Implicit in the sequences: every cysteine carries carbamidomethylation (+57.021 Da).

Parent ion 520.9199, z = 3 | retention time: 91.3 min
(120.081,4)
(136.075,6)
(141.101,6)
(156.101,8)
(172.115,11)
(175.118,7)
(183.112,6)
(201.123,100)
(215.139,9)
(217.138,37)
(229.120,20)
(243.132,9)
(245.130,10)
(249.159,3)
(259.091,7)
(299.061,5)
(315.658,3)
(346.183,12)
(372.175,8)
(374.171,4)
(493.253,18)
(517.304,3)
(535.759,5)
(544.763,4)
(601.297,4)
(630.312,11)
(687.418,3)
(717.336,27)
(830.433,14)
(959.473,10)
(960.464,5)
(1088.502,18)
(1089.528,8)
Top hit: DIMIEELSHFGNR (prob. 0.99)
Chemical formula: C67H105N19O22S; Error: -1.5 ppm; Intensity explained: 84%; Species: Rattus norvegicus; Precursor neutral mass: 1559.738 Da; Stretches of unproven order: D1-I2, G11-N12
Peak labels:
175.12  y1
346.18  y3
493.25  y4
630.31  y5
315.66  y5++
717.34  y6
830.43  y7
959.47  y8
1088.50  y9
544.76  y9++
601.30  y10++
229.12  b2
535.76  y9-H2O++
201.12  a2
215.14  int. IE-CO
217.14  int. IM-CO
243.13  int. IE
245.13  int. IM
259.09  int. EE
372.18  int. IEE
374.17  int. MIE
120.08  F immonium

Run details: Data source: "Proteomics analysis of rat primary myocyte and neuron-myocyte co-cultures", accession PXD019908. The origin of the sample is Rattus norvegicus. The study asks how sympathetic neurons affect cardiomyocyte network dynamics and conduction, using neonatal rat cardiomyocyte monocultures and sympathetic stellate neuron–cardiomyocyte co-cultures. Label-free proteomics compared co-cultures with myocyte monocultures. Only the co-culture runs are in this set. enzyme=trypsin. Instrument of acquisition: Q Exactive.